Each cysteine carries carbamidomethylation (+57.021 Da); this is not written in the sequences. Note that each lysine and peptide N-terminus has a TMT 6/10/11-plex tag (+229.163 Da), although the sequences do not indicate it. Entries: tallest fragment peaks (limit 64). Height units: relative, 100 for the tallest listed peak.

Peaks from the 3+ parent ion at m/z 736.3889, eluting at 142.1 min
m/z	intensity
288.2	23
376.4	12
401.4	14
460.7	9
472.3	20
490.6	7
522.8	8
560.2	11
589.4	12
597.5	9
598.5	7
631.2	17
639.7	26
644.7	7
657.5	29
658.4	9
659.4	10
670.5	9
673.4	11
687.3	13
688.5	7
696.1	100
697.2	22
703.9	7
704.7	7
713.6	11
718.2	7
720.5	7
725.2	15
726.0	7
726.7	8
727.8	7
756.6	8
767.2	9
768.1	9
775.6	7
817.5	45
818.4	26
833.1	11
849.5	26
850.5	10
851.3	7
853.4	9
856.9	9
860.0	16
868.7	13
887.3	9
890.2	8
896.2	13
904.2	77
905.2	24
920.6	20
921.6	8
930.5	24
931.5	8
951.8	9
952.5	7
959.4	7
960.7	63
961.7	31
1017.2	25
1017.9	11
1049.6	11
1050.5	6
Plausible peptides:
- MLDFLAENNLCGQAILR 0.99
Modified residues: only the fixed ones | Mass error: +0.3 ppm | Explained intensity: 56% | Bonds covered: 12 of 16 | Order not shown by the fragments: M1-D3, F4-L5, G12-Q13
Assigned peaks:
mz,ion
288.2,y2
401.4,y3
472.3,y4
522.8,y9^2
589.4,b3
644.7,y11^2
657.5,y6
658.4,y6 iso1
696.1,b10^2
817.5,y7
818.4,y7 iso1
849.5,b5
850.5,b5 iso1
868.7,b13^2
904.2,b14^2
920.6,b6
921.6,b6 iso1
930.5,y8
931.5,y8 iso1
960.7,b15^2
1017.2,b16^2
1049.6,b7
1050.5,b7 iso1

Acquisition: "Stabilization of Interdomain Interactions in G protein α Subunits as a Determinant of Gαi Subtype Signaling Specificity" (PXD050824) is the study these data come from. Sample from Homo sapiens. The peptides come from proteins digested with trypsin. Spectra were acquired by CID fragmentation; the instrument was Orbitrap Fusion. Fragment tolerance: 0.5 m/z.